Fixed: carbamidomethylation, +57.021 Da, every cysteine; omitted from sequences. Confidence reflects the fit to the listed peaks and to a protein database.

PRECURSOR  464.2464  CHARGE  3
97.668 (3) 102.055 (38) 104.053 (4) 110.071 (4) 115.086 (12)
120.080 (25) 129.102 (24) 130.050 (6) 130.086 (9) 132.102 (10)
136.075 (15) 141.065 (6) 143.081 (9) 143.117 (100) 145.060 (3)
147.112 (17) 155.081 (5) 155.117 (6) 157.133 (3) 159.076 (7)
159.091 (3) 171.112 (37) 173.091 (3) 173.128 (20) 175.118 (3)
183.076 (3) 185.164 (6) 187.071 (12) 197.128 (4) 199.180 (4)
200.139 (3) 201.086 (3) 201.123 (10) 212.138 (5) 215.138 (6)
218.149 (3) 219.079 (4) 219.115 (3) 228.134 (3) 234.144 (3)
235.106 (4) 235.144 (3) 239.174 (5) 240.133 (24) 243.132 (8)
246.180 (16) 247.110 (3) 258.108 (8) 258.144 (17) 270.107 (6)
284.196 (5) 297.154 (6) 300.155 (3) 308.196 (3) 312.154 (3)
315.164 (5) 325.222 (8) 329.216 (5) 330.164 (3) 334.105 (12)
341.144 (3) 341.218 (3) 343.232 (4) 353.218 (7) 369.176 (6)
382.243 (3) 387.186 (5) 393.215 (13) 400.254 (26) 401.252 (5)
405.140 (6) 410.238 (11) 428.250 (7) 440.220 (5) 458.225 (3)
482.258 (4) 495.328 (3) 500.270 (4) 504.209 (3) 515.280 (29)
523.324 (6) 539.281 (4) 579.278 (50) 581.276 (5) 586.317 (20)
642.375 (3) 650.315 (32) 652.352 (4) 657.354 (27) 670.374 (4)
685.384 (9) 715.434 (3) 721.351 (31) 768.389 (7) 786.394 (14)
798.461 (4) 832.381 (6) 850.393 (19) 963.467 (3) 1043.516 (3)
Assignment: GLIGSIEAADAM(ox)VK
Certainty: near certain, 99%
Molecular formula: C59H103N15O21S; Precursor mass error: +0.0 ppm; Share of listed intensity explained: 64%; Cleavages seen: 11 of 13; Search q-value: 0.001; Measured neutral mass: 1389.717 Da; Residues whose order the peaks leave open: G1-L2, D10-A11
Peak identities:
102.06: immonium E
104.05: immonium M
129.10: y1-18
130.09: y1-17
143.12: a2
147.11: y1
171.11: b2
240.13: int. IGS-18
246.18: y2
258.11: int. AAD
258.14: int. IGS
284.20: b3
312.15: int. SIE-18
329.22: y3-64
330.16: int. SIE
334.11: int. DAM(ox)
341.22: b4
387.19: int. GSIE
393.22: y3
400.25: a5
405.14: int. ADAM(ox)
410.24: b5-18
428.25: b5
515.28: y5-64
523.32: b6-18
579.28: y5
586.32: y6-64
642.38: a7
650.32: y6
657.35: y7-64
670.37: b7
721.35: y7
786.39: y8-64
832.38: y8-18
850.39: y8

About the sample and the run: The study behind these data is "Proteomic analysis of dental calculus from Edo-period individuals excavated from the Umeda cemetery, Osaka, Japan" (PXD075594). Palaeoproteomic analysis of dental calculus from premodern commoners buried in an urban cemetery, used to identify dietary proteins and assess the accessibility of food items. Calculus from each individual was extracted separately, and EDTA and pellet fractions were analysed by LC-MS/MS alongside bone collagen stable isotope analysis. The sample: organism: Homo sapiens; material: dental calculus (archaeological). The peptides come from proteins digested with trypsin. Setup: Q Exactive Plus, HCD.